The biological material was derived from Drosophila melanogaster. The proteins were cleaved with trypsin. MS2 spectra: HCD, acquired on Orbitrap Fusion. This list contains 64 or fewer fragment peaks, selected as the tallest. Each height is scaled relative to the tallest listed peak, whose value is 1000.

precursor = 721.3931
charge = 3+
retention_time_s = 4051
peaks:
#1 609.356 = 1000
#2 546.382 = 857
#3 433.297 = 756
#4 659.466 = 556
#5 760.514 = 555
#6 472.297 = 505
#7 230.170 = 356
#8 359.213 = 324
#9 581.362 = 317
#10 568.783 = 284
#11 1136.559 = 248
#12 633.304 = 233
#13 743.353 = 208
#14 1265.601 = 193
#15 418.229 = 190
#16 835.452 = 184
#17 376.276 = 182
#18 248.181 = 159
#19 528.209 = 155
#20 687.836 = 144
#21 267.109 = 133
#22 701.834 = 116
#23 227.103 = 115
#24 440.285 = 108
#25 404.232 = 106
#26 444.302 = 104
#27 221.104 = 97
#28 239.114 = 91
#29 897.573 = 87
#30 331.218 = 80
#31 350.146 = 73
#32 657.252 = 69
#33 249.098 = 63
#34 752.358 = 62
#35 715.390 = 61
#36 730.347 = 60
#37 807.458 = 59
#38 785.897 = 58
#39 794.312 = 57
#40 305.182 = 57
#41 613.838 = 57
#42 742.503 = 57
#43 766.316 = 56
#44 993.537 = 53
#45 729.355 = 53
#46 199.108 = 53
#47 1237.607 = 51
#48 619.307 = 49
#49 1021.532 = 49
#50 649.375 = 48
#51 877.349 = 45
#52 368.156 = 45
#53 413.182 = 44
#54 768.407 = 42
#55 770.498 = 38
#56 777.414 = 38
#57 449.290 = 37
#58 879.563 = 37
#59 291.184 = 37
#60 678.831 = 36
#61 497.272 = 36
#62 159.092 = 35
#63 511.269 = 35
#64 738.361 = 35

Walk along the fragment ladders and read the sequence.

Since the precursor at m/z 721.3931 has charge 3+, its neutral mass is 2161.157 Da.

For the y series, read from the C-terminus and start from water plus a proton (19.018):
y1 376.276: +357.258 = K(+229.16)
y2 433.297: +57.021 = G
y3 546.382: +113.085 = L/I
y4 659.466: +113.084 = L/I
y5 760.514: +101.048 = T
y6 897.573: +137.059 = H
From the last y ion up to MH+: 1264.59 = an unread stretch

b series, read from the N-terminus, starting from a proton (1.007):
b1 359.213: +358.206 = E with the terminal +229.16
b2 472.297: +113.084 = L/I
b3 609.356: +137.059 = H
b5 835.452: +226.096 = possibly E + P (order not shown)
b6 1021.532: +186.080 = W
b7 1136.559: +115.027 = D
b8 1265.601: +129.042 = E

From these steps alone: [TMT6plex]-ELH[226.096 Da]WDEHTLLGK[TMT6plex]. I and L are not distinguished.

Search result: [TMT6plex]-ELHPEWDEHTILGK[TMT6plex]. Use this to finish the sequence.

226.096 = PE (calculated 226.095)
The peptide's calculated mass is 2161.157 Da.

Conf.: 0.99
Marked peaks:
mz,ion
376.276,y1
433.297,y2
546.382,y3
659.466,y4
760.514,y5
897.573,y6
449.290,y6++
777.414,y11++
359.213,b1
472.297,b2
609.356,b3
305.182,b3++
835.452,b5
418.229,b5++
1021.532,b6
511.269,b6++
1136.559,b7
568.783,b7++
1265.601,b8
633.304,b8++
701.834,b9++
752.358,b10++
742.503,y5-H2O
879.563,y6-H2O
440.285,y6-H2O++
768.407,y11-H2O++
743.353,b10-H2O++
331.218,a1
444.302,a2
581.362,a3
807.458,a5
993.537,a6
1237.607,a8
715.390,prec-H2O+++
199.108,internal-PE-CO
221.104,internal-HT-H2O
227.103,internal-PE
239.114,internal-HT
249.098,internal-EH-H2O
267.109,internal-EH
350.146,internal-EHT-H2O
368.156,internal-EHT
413.182,internal-PEW
528.209,internal-PEWD
657.252,internal-PEWDE
794.312,internal-PEWDEH
159.092,imm. W
230.170,tag ion